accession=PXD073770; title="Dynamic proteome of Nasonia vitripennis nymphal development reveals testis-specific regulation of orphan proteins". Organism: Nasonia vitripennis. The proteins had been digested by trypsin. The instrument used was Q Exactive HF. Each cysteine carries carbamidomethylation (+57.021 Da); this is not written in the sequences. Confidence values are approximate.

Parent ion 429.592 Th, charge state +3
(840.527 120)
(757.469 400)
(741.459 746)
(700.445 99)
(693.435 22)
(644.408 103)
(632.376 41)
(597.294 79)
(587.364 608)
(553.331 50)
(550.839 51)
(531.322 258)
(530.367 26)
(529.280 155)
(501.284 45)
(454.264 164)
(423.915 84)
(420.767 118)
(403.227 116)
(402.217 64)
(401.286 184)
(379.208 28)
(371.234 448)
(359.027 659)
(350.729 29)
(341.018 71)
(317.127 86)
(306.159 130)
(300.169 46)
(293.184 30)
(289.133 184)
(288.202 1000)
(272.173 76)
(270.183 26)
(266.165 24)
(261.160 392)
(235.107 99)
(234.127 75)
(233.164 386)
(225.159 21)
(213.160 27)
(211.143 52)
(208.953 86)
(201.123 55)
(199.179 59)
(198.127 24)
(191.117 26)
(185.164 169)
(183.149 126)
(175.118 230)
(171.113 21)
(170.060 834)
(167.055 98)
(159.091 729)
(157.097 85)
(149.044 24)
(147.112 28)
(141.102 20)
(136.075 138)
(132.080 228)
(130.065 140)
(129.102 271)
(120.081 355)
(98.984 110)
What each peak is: 175.118 = y1 +R | 288.202 = y2 +I | 403.227 = y3 +D | 531.322 = y4 +K | 266.165 = y4(2+) | 644.408 = y5 +I | 741.459 = y6 +P | 371.234 = y6(2+) | 840.527 = y7 +V | 420.767 = y7(2+) | 550.839 = y9(2+) +FI | 306.159 = a2 | 423.915 = p-NH3(3+) | 454.264 = PIKD internal | 120.081 = Imm-F | 159.091 = Imm-W
Top candidate: WFIVPIKDIR (0.99)
PTMs: none
Chemical formula: C64H99N15O13
Monoisotopic mass: 1285.7547 Da
Cleavages seen: 8 of 9
Order taken from the database: F2-I3
Likely co-fragmented peptide: VGIWLIR (2+, m/z 428.77): 157.097 = b2 | 401.286 = y3 | 587.364 = y4 | 700.445 = y5 | 757.469 = y6